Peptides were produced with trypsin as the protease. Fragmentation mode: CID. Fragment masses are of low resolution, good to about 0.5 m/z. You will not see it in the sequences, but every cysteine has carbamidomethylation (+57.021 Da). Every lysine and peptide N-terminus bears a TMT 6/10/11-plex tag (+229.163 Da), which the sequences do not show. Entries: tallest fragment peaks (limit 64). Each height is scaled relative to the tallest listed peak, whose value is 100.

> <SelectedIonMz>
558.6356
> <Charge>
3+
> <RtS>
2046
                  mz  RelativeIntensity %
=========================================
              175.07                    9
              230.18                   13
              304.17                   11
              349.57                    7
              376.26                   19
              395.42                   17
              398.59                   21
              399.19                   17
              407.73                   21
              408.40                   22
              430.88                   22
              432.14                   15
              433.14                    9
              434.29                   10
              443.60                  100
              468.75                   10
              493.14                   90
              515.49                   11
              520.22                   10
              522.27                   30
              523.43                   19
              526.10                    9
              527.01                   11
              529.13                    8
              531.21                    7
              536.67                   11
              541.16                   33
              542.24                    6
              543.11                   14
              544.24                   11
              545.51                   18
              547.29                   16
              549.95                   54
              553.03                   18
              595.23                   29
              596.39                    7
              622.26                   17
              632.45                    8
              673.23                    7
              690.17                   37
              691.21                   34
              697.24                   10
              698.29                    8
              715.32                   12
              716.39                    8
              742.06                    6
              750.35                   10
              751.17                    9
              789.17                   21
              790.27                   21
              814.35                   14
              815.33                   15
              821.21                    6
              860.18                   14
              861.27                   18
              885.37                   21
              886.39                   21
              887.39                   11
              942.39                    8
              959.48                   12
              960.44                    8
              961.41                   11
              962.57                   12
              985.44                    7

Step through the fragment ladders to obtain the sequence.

The neutral mass calculated from the precursor m/z 558.6356 and charge 3+ is 1672.885 Da.

The y series is read from the C-terminus and starts from water plus a proton (19.018):
y1 175.07: +156.05 = R
y2 304.17: +129.10 = E
y3 432.14: +127.97 = Q
y5 690.17: +258.03 = maybe E + E
y6 789.17: +99.00 = V
y7 860.18: +71.01 = A
y8 959.48: +99.30 = V
Delta (MH+ - last y): 714.41 = maybe K(+229.16) + Q, after taking off the terminal +229.16; order not shown

The b ions, taken from the N-terminus, build up from a proton (1.007):
b ion 715.32: +714.31 = maybe K(+229.16) + Q, after taking off the terminal +229.16; order not shown
b ion 814.35: +99.03 = V
b ion 885.37: +71.02 = A

Putting the steps together: {714.31}VAV{258.03}QER. This is not a full sequence.

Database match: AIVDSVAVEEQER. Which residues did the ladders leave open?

714.31 = (tmt)-AIVDS (calculated 714.411)
258.03 = EE (calculated 258.085)
Calculated mass 1672.883 Da; observed 1672.885 Da.

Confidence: confident, 99%
Matched peaks:
175.07 y1
304.17 y2
395.42 y6^2
407.73 b6^2
430.88 y7^2
432.14 y3
434.29 b7-18^2
443.60 b7^2
493.14 b8^2
543.11 y4-18
673.23 y5-17
690.17 y5
697.24 b5-18
715.32 b5
750.35 b12^2
789.17 y6
814.35 b6
860.18 y7
885.37 b7
942.39 y8-17
959.48 y8
960.44 y8 iso1